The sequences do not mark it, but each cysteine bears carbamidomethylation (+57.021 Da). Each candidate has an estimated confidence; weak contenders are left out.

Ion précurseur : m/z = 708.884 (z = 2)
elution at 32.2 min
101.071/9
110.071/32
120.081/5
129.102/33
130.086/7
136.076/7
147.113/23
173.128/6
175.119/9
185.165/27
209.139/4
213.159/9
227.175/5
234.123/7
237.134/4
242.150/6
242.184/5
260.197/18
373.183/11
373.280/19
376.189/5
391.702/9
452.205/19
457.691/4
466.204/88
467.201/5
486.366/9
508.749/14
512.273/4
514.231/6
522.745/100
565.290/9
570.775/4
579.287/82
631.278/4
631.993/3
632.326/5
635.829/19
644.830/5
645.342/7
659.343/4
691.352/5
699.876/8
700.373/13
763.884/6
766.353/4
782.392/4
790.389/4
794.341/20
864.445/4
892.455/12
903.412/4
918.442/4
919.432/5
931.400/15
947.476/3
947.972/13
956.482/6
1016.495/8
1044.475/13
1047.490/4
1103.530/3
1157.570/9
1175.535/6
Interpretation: RTDSGNYHLLLK (0.99)
Elemental formula: C62H101N19O19
Matched intensity: 69%
Bond coverage: 7 of 11
Residues whose order the peaks leave open: R1-D3, S4-N6
Peak annotations:
101.071/9 <unassigned>
110.071/32 <immonium H>
120.081/5 <unassigned>
129.102/33 <y1-H2O>
130.086/7 <y1-NH3>
136.076/7 <immonium Y>
147.113/23 <y1>
173.128/6 <unassigned>
175.119/9 <unassigned>
185.165/27 <unassigned>
209.139/4 <unassigned>
213.159/9 <unassigned>
227.175/5 <int(LL)>
234.123/7 <unassigned>
237.134/4 <unassigned>
242.150/6 <unassigned>
242.184/5 <y2-H2O>
260.197/18 <y2>
373.183/11 <b3>
373.280/19 <y3>
376.189/5 <unassigned>
391.702/9 <unassigned>
452.205/19 <unassigned>
457.691/4 <b8-NH3(2+)>
466.204/88 <b8(2+)>
467.201/5 <unassigned>
486.366/9 <y4>
508.749/14 <unassigned>
512.273/4 <unassigned>
514.231/6 <b9-NH3(2+)>
522.745/100 <b9(2+)>
565.290/9 <unassigned>
570.775/4 <b10-NH3(2+)>
579.287/82 <b10(2+)>
631.278/4 <b6>
631.993/3 <unassigned>
632.326/5 <unassigned>
635.829/19 <b11(2+)>
644.830/5 <unassigned>
645.342/7 <unassigned>
659.343/4 <unassigned>
691.352/5 <unassigned>
699.876/8 <prec-H2O(2+)>
700.373/13 <prec-NH3(2+)>
763.884/6 <unassigned>
766.353/4 <unassigned>
782.392/4 <unassigned>
790.389/4 <unassigned>
794.341/20 <b7>
864.445/4 <unassigned>
892.455/12 <unassigned>
903.412/4 <a8>
918.442/4 <unassigned>
919.432/5 <unassigned>
931.400/15 <b8>
947.476/3 <unassigned>
947.972/13 <unassigned>
956.482/6 <unassigned>
1016.495/8 <a9>
1044.475/13 <b9>
1047.490/4 <unassigned>
1103.530/3 <unassigned>
1157.570/9 <b10>
1175.535/6 <unassigned>

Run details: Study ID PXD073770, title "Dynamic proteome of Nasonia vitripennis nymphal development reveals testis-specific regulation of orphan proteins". The material is from Nasonia vitripennis. Digestion enzyme: trypsin. Analysis was carried out on Q Exactive HF.